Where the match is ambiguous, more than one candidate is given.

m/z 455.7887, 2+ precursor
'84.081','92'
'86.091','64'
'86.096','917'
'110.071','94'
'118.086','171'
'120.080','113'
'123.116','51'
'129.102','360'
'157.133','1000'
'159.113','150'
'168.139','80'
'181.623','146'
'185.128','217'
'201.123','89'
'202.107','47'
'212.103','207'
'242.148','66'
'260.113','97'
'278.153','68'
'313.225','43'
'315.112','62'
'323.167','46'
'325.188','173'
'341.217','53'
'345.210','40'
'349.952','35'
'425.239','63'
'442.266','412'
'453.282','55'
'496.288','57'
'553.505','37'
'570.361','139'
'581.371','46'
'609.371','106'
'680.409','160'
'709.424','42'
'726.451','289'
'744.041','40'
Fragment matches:
Imm-K-NH3 84.081
Imm-L/I 86.096
y1 118.086
a2 157.133
b2 185.128
int(PN) 212.103
b3 242.148
a4 313.225
int(PNL) 325.188
b4 341.217
y3 345.210
y4-NH3 425.239
y4 442.266
int(KPNL) 453.282
y5 570.361
b7 680.409
y7-NH3 709.424
y7 726.451
Leading candidate: ALGVKPNLV
Conf.: 0.99
Modifications: none | Theoretical neutral mass: 909.5648 Da | Error: -2.1 ppm | Backbone bonds with an ion: 7 of 8 | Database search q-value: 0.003 | Precursor neutral mass: 909.563 Da | Order not fixed by the main ion series: A1-L2

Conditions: Sample species: Arabidopsis thaliana. Experimental condition: genotype: DCS3 overexpression (HA tag); treatment: immunoprecipitation bait DCS3 (HA tag). Proteins were subjected to digestion with trypsin. The peptide ions were fragmented by HCD; the mass spectrometer was Orbitrap Fusion.